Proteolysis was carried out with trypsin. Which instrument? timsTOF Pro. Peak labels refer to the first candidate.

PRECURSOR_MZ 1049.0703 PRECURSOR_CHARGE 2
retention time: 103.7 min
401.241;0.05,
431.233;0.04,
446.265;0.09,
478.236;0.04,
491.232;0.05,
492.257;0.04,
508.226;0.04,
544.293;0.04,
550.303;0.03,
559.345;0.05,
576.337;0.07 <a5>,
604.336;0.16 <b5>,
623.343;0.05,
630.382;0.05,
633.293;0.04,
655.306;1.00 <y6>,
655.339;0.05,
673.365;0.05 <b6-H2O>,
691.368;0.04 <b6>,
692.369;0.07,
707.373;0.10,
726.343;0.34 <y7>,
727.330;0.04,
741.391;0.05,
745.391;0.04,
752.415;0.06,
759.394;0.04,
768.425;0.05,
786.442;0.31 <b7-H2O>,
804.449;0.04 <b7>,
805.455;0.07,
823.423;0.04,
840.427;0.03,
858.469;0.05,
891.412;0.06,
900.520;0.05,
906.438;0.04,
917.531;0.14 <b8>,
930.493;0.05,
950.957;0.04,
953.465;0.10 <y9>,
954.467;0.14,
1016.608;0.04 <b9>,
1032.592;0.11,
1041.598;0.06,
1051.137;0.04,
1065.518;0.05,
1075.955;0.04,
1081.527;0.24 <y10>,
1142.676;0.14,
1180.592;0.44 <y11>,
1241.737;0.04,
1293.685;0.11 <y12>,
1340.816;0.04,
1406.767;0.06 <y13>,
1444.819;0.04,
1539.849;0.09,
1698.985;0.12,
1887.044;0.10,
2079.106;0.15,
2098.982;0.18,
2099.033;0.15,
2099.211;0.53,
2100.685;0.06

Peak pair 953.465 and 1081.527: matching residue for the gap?
The observed gap, 128.062, agrees with the residue mass of glutamine (Q), 128.059.

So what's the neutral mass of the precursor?
2096.126 Da, obtained as 2 × (m/z − 1.00728).

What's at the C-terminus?
Threonine, written T.

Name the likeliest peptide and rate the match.
LETFLSLLVQNLAPAETHT
Reliability: 99%

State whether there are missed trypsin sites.
Zero missed sites.

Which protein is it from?
Inositol polyphosphate 1-phosphatase (INPP1, P49441), residues 381 to 399.

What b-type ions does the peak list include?
b5, b6, b7, b8 and b9.